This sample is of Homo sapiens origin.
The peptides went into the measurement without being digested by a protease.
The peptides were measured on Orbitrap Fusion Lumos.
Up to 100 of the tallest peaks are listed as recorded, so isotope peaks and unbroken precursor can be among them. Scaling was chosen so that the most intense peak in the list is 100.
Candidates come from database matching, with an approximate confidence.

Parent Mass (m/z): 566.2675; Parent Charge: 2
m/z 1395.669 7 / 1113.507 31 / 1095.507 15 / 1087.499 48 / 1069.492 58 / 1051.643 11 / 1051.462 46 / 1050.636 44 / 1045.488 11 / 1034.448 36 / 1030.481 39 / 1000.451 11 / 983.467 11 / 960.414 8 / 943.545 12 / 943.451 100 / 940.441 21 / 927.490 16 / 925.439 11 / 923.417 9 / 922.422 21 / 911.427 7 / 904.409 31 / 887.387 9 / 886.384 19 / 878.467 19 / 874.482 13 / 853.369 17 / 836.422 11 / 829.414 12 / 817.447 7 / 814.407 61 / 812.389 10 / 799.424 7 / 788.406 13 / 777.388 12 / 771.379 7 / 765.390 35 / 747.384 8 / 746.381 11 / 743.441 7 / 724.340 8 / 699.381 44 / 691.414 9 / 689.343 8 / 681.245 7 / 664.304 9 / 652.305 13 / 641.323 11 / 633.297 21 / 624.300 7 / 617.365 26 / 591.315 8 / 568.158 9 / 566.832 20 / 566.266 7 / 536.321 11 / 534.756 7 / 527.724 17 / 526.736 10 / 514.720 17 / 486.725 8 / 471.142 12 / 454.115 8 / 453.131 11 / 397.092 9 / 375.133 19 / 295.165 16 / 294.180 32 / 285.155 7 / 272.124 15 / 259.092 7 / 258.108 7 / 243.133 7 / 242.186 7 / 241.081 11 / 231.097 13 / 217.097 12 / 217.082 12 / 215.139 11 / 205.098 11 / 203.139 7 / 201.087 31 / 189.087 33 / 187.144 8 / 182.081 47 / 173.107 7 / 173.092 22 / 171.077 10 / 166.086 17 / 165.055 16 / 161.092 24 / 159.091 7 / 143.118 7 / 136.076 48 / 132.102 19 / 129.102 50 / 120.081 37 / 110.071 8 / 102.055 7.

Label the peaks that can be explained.
943.451 y7 | 814.407 y6 | 136.076 Y immonium | 699.381 y5 | 1030.481 y8 | 120.081 F immonium | 189.087 b2 | 161.092 a2 | 132.102 y1 | 853.369 b7 | 536.321 y4 | 925.439 y7-18 | 171.077 b2-18 | 566.266 p(2+) | 102.055 E immonium

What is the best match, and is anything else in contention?
TSEDYRTFL 99%

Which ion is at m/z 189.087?
mz=189.087; ion=b2; description=the first 2 residues (TS), charge 1+

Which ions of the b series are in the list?
b2 and b7.